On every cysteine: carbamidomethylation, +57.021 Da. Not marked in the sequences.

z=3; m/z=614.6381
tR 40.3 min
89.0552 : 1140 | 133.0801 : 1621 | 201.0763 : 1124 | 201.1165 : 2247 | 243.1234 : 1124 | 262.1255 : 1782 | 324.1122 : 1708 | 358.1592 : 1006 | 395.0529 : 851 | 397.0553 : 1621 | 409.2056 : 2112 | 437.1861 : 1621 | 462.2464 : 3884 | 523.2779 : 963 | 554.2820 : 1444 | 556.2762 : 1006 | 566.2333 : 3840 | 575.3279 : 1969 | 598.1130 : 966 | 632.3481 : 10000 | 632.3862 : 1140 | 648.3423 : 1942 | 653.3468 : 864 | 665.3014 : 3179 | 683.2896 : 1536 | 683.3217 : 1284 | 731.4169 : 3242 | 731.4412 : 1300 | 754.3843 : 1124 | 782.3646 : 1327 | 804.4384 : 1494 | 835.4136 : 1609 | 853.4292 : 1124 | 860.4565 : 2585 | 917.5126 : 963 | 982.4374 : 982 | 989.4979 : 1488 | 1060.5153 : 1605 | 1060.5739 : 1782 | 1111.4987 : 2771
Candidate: EPDLEVVAEEVGLSLDK, probability 99%
PTMs: none; Bond coverage: 9 of 16; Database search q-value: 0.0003; Protein: RNA polymerase sigma factor RpoD (rpoD, P55993); Position in protein: 534-550; Species: Helicobacter pylori; Observed mass: 1840.892 Da; Stretches of unproven order: E1-V6, S14-L15, D16-K17
Fragment annotation:
* 201.12 = internal LS
* 262.13 = y2
* 324.11 = b3-18
* 358.16 = internal DLE
* 437.19 = b4-18
* 462.25 = y4
* 566.23 = b5-18
* 575.33 = y5
* 632.35 = y6
* 653.35 = internal PDLEVV
* 665.30 = b6-18
* 683.32 = b6
* 731.44 = y7
* 754.38 = a7
* 782.36 = b7
* 835.41 = b8-18
* 853.43 = b8
* 860.46 = y8
* 982.44 = b9
* 989.50 = y9
* 1060.57 = y10
* 1111.50 = b10

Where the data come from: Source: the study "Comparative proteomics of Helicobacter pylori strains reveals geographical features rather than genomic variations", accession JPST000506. The sample: organism: Helicobacter pylori. Protein cleavage by trypsin.